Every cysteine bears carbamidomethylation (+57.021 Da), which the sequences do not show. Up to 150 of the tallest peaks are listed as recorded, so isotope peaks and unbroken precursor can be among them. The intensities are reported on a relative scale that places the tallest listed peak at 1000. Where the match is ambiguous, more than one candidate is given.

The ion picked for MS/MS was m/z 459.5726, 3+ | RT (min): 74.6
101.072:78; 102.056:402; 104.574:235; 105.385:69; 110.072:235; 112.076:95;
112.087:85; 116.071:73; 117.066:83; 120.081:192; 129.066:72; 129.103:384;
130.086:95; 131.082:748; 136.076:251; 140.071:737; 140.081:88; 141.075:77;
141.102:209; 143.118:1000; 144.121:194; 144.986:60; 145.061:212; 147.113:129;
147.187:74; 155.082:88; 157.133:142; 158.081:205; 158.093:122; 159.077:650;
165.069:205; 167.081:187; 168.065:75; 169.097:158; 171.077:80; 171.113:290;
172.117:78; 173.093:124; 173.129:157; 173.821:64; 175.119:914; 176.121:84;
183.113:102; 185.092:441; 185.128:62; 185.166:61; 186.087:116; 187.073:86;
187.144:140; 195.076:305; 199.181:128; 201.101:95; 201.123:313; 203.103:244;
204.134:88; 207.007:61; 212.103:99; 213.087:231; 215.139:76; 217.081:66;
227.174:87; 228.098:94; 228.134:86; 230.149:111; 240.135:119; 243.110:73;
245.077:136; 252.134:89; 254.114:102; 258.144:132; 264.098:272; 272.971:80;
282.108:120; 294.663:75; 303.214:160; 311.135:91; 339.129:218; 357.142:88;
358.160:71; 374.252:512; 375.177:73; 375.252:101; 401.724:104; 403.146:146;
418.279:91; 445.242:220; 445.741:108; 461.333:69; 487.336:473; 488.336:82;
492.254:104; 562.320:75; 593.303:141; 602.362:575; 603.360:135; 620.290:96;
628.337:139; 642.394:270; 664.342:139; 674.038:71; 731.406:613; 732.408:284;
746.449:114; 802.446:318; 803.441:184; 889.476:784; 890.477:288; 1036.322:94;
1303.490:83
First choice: ETSGISAEDIAKR - high
PTMs: none
Monoisotopic mass: 1375.6943 Da
Precursor mass error: +1.2 ppm
Explained intensity: 35%
Backbone bonds with an ion: 8 of 12
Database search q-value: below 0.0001
Residues whose order the peaks leave open: E1-I5
Labelled peaks:
175.12	y1
889.48	y8
731.41	y6
602.36	y5
374.25	y3
487.34	y4
102.06	a1
802.45	y7
890.48	y8 isotope
732.41	y6 isotope
203.10	a2
213.09	b2-H2O
445.24	y8++
303.21	y2
403.15	internal-SAED
603.36	y5 isotope
258.14	internal-SGI
158.09	y1-NH3
240.14	internal-SGI-H2O
445.74	y8++ isotope
401.72	y7++
375.25	y3 isotope
357.14	b4-H2O
112.09	R-NH3 immonium
176.12	y1 isotope
488.34	y4 isotope
358.16	internal-EDI

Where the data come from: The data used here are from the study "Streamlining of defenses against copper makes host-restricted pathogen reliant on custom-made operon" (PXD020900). Sample: Bordetella bronchiseptica. The sample: material: cells; medium: Stainer-Scholte medium. Proteins were digested with trypsin. Recorded on Q Exactive.